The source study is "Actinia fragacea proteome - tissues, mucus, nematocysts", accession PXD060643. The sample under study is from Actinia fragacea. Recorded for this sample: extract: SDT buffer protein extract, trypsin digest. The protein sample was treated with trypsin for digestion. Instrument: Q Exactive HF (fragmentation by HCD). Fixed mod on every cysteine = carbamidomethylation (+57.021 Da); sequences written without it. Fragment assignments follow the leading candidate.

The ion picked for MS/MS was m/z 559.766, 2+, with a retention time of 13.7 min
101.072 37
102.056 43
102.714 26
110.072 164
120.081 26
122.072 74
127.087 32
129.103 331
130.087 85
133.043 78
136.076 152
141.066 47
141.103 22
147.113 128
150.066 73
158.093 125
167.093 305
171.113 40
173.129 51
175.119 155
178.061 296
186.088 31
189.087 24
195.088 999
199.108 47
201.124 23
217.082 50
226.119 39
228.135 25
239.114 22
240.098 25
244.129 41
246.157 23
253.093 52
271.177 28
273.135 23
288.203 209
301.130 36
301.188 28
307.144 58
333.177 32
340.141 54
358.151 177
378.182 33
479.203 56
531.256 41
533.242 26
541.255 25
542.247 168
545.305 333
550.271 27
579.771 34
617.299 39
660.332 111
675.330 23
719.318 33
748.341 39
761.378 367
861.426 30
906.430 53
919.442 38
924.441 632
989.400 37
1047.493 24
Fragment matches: none
Match: unknown